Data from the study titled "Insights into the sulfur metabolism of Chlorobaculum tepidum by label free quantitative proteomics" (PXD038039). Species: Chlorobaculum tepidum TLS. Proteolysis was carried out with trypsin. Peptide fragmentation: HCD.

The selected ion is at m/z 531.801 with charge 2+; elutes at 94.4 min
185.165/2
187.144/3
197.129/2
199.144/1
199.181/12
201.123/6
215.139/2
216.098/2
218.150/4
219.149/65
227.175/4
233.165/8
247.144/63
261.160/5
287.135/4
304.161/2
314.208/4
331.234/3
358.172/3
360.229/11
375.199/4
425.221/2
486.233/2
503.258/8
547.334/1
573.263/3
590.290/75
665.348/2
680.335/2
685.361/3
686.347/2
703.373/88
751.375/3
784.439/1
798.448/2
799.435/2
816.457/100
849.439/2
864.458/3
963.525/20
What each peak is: y2 304.161; y3 375.199; y4 503.258; y5 590.290; y6 703.373; y7 816.457; y8 963.525; b2 247.144; b3 360.229; y2-NH3 287.135; y3-NH3 358.172; y4-NH3 486.233; y5-NH3 573.263; y6-H2O 685.361; y6-NH3 686.347; y7-H2O 798.448; y7-NH3 799.435; a2 219.149; int. II-CO 199.181; int. IS 201.123; int. SQ 216.098; int. II 227.175; int. FI-CO 233.165; int. FI 261.160; int. IIS 314.208
Best hit: VFIISQAER
Reliability: 99%
Modified residues: none
Chemical formula: C48H79N13O14
Theoretical neutral mass: 1061.5869 Da
Matched intensity: 94%
Bond coverage: 7 of 8
Protein: DNA polymerase III, delta subunit, putative (CT1606, Q8KC20)
Protein's organism: Chlorobaculum tepidum